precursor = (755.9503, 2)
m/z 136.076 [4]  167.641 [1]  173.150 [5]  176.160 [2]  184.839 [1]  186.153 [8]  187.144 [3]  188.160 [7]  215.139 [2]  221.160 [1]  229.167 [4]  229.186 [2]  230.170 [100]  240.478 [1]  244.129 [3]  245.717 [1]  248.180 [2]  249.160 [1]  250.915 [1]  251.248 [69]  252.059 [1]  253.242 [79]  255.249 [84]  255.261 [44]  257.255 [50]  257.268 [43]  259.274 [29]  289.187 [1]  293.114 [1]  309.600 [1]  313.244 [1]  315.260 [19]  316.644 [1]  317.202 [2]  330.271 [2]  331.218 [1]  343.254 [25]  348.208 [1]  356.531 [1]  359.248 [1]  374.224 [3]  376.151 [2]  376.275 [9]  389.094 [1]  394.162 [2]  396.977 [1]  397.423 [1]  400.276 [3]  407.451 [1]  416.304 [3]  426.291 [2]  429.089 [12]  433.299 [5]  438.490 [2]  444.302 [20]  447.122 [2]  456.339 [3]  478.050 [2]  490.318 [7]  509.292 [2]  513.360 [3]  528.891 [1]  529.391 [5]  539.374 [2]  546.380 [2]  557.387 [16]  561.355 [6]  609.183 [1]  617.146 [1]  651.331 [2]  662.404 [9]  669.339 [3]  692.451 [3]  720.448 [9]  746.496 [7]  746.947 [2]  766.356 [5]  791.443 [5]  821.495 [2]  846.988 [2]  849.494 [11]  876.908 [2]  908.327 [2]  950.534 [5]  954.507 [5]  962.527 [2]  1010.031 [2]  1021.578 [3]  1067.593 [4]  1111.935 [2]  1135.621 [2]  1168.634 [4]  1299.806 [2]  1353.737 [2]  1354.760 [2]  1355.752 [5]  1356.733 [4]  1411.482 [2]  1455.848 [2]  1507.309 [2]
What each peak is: 376.275 (y1+ +K[TMT6plex]), 490.318 (y2+ +N), 561.355 (y3+ +A), 662.404 (y4+ +T), 791.443 (y5+ +E), 954.507 (y6+ +Y), 1067.593 (y7+ +L), 1168.634 (y8+ +T), 343.254 (b1+ +[TMT6plex]-I), 444.302 (b2+ +T), 557.387 (b3+ +L), 720.448 (b4+ +Y), 849.494 (b5+ +E), 950.534 (b6+ +T), 1021.578 (b7+ +A), 1135.621 (b8+ +N), 359.248 (y1-NH3+), 426.291 (b2-H2O+), 539.374 (b3-H2O+), 315.260 (a1+), 416.304 (a2+), 529.391 (a3+), 692.451 (a4+), 821.495 (a5+), 746.947 (prec-H2O++), 376.151 (int YET-H2O), 394.162 (int YET), 136.076 (Y immonium), 230.170 (tag ion)
Suggested sequence: [TMT6plex]-ITLYETANK[TMT6plex]
Confidence: 99%
Alternatives: nothing close
Formula: C63[13C]8H117N13[15N]2O20 | Theoretical neutral mass: 1509.8808 Da | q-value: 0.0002 | Source protein: Transmembrane protein 256 (A0A3Q2EAJ9)

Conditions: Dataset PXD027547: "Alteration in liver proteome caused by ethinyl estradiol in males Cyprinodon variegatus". Source species: Cyprinodon variegatus. Sample details: run type: fraction series; material: liver; sex: male; TMT mix: 5 ethinyl estradiol 100 ng/L pools and 5 solvent control (DMSO) pools; time: 7 days exposure. Digest: trypsin. What were the spectra measured on? LTQ Orbitrap Elite.